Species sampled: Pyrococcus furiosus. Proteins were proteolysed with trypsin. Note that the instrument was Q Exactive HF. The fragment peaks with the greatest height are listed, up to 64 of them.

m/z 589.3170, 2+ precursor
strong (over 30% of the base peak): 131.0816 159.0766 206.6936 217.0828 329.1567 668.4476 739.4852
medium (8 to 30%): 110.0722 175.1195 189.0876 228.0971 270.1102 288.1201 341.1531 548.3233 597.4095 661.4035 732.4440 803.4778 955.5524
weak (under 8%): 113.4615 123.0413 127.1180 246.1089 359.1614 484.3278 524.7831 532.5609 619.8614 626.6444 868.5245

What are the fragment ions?
175.12 → y(1)
548.32 → y(4)
661.40 → y(5)
732.44 → y(6)
803.48 → y(7)
159.08 → b(2)
246.11 → b(3)
484.33 → y(4)-CH4SO
597.41 → y(5)-CH4SO
668.45 → y(6)-CH4SO
739.49 → y(7)-CH4SO
868.52 → y(8)-CH4SO
955.55 → y(9)-CH4SO
228.10 → b(3)-H2O
131.08 → a(2)
270.11 → internal ASE-H2O
288.12 → internal ASE

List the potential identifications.
SASEAAIM[Oxidation]ILR
Reliability: 0.99

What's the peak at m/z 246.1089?
m/z 246.1089 is identified as b(3), representing the first 3 residues (SAS), charge 1+.